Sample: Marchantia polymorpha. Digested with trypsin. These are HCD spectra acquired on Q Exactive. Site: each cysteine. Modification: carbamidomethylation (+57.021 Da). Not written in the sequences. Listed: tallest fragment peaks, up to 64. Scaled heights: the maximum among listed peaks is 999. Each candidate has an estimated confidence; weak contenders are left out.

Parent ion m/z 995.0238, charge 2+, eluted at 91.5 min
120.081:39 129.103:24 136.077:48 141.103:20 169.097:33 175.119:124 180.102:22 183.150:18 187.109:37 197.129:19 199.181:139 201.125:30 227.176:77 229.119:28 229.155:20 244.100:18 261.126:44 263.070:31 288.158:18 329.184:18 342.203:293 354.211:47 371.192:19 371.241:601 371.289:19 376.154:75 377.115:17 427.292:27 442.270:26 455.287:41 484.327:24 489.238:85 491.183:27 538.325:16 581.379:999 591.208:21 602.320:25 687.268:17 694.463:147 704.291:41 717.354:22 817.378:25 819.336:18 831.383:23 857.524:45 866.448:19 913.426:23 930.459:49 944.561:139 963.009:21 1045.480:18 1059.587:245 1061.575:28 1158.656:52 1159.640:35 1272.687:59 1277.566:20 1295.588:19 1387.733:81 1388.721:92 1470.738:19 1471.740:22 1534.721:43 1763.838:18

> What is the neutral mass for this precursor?
Using (m/z − 1.00728) × 2, the mass is 1988.033 Da.

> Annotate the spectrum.
175.119 [y1] | 371.241 [y3] | 484.327 [y4] | 581.379 [y5] | 694.463 [y6] | 857.524 [y7] | 944.561 [y8] | 1059.587 [y9] | 1158.656 [y10] | 1272.687 [y11] | 1387.733 [y12] | 227.176 [b2] | 342.203 [b3] | 455.287 [b4] | 602.320 [b5] | 717.354 [b6] | 831.383 [b7] | 930.459 [b8] | 1045.480 [b9] | 1295.588 [b11] | 354.211 [y3-NH3] | 538.325 [b5-CH4SO] | 913.426 [b8-NH3] | 1277.566 [b11-H2O] | 199.181 [a2] | 427.292 [a4] | 197.129 [int(PV)] | 201.125 [int(LD-CO)] | 229.119 [int(LD)] | 261.126 [int(LM[+15.9949])] | 263.070 [int(M[+15.9949]D)] | 376.154 [int(DLM[+15.9949])] | 377.115 [int(M[+15.9949]DN)] | 489.238 [int(LDLM[+15.9949])] | 491.183 [int(DLM[+15.9949]D)] | 136.077 [Imm-Y]

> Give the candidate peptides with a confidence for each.
ILDLM[+15.9949]DNVDSYIPIPVR (secure, 99%)

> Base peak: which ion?
What appears at m/z 581.379 is y5, namely the last 5 residues (PIPVR), charge 1+.

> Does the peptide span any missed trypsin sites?
It has none.

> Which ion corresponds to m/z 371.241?
The ion y3 gives the peak at m/z 371.241; it corresponds to the last 3 residues (PVR), charge 1+.

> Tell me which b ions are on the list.
b2, b3, b4, b5, b6, b7, b8, b9 and b11.